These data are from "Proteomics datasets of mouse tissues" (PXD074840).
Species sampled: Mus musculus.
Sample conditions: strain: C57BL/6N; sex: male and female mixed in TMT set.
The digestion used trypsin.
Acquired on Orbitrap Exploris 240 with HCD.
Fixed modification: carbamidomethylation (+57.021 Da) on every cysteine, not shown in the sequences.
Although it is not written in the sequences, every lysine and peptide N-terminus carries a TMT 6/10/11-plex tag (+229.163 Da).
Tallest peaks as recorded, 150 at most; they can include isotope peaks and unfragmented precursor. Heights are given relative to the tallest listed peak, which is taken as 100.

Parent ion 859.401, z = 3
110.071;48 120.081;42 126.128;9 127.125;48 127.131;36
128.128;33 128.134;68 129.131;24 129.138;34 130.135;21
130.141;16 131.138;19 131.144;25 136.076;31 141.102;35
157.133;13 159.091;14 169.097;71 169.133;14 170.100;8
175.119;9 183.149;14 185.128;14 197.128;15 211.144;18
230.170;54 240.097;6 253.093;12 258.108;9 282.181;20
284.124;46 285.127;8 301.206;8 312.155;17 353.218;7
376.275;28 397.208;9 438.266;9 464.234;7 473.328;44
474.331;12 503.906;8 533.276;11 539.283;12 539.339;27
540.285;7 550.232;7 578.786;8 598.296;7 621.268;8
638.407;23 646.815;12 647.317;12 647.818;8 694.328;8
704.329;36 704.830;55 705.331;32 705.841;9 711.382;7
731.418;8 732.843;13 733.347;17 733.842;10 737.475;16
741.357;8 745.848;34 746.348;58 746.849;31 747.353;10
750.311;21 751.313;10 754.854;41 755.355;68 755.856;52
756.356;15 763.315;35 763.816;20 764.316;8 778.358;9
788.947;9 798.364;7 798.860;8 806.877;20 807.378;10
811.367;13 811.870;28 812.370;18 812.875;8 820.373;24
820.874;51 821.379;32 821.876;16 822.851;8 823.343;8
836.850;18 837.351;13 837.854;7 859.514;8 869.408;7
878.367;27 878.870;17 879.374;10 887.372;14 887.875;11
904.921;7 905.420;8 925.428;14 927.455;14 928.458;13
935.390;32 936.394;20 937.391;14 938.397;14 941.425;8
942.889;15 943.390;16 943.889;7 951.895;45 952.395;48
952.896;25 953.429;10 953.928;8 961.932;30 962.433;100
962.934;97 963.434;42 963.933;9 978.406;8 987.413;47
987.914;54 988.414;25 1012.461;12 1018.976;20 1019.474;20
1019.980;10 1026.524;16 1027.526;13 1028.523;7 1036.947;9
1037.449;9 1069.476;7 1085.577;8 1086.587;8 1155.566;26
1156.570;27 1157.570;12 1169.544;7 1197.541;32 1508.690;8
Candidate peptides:
1) TSDMGGYATCHDFTEAVITALS (confidence 0.90)
Modified residues: only the fixed ones
Explained intensity: 33%
Cleavages seen: 10 of 21
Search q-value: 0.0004
Taxon: Mus musculus
Observed mass: 2575.181 Da
Order not fixed by the main ion series: T1-D3, M4-G6, T9-D12, I18-S22
Annotation: b3 (533.276) | b6 (778.358) | b7 (941.425) | b8 (1012.461) | b12++ (763.315) | b13++ (836.850) | b14++ (887.372) | b15++ (951.895) | b16++ (987.413) | b17++ (1036.947) | b14-H2O++ (878.367) | b15-H2O++ (942.889) | b16-H2O++ (978.406) | immonium H (110.071) | immonium F (120.081) | immonium Y (136.076) | whole tag (230.170) | reporter (126.128) | reporter (127.125) | reporter (127.131) | reporter (128.128) | reporter (128.134) | reporter (129.131) | reporter (129.138) | reporter (130.135) | reporter (130.141) | reporter (131.138) | reporter (131.144) | b12++ 13C (763.816) | b12++ 13C2 (764.316) | b13++ 13C (837.351) | b13++ 13C2 (837.854) | b14-H2O++ 13C (878.870) | b14-H2O++ 13C2 (879.374) | b14++ 13C (887.875) | b15-H2O++ 13C (943.390) | b15-H2O++ 13C2 (943.889) | b15++ 13C (952.395) | b15++ 13C2 (952.896) | b16++ 13C (987.914) | b16++ 13C2 (988.414) | b17++ 13C (1037.449)